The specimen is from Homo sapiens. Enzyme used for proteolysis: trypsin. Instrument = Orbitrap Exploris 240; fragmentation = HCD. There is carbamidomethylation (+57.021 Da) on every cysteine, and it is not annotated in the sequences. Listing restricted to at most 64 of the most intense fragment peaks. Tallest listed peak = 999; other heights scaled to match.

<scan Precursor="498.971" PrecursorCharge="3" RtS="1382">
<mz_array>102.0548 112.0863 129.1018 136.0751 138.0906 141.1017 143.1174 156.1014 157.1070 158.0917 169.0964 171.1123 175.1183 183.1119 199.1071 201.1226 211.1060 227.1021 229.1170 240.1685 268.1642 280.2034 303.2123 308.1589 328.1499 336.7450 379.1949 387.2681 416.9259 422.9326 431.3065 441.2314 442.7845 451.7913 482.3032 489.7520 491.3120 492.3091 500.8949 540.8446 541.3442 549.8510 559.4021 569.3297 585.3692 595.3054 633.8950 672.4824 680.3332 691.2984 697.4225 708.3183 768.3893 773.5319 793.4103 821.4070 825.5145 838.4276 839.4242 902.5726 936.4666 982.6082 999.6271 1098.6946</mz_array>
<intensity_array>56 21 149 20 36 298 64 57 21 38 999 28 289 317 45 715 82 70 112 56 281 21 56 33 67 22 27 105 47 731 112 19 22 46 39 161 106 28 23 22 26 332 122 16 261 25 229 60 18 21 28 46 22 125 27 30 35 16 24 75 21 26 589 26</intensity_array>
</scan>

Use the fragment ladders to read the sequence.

With m/z 498.971 and charge 3+, the precursor has a neutral mass of 1493.891 Da.

For the y series, read from the C-terminus and start from water plus a proton (19.018):
y1 175.1183: +156.1005 = R
y2 303.2123: +128.0940 = K
y3 431.3065: +128.0942 = K
y4 559.4021: +128.0956 = K
y5 672.4824: +113.0803 = L/I
y6 773.5319: +101.0495 = T
y7 902.5726: +129.0407 = E
y8 999.6271: +97.0545 = P
y9 1098.6946: +99.0675 = V
What remains between the final y ion and the whole peptide (MH+)? 396.20 = unidentified residues

Combined: {396.20}VPETLKKKR. These steps give only the mass of each gap. Read L as L or I.

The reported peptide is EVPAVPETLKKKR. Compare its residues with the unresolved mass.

396.20: EVPA, 396.201 by calculation
The whole peptide comes to 1493.893 Da, against 1493.891 measured.

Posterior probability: 99%
Assignments: 175.1183 (y1); 303.2123 (y2); 431.3065 (y3); 559.4021 (y4); 280.2034 (y4^2); 672.4824 (y5); 336.7450 (y5^2); 773.5319 (y6); 387.2681 (y6^2); 902.5726 (y7); 451.7913 (y7^2); 999.6271 (y8); 1098.6946 (y9); 549.8510 (y9^2); 585.3692 (y10^2); 633.8950 (y11^2); 422.9326 (y11^3); 229.1170 (b2); 157.1070 (y1-H2O); 158.0917 (y1-NH3); 442.7845 (y7-H2O^2); 982.6082 (y8-NH3); 491.3120 (y8-H2O^2); 540.8446 (y9-H2O^2); 211.1060 (b2-H2O); 308.1589 (b3-H2O); 379.1949 (b4-H2O); 102.0548 (a1); 201.1226 (a2); 141.1017 (int(PA-CO)); 143.1174 (int(AV-CO)); 169.0964 (int(PA)); 171.1123 (int(AV)); 199.1071 (int(PE-CO)); 227.1021 (int(PE)); 268.1642 (int(VPA)); 328.1499 (int(PET)); 441.2314 (int(PETL)); 569.3297 (int(PETLK)); 595.3054 (int(PAVPET)); 697.4225 (int(PETLKK)); 112.0863 (R-NH3 immonium); 541.3442 (y9-H2O^2 isotope)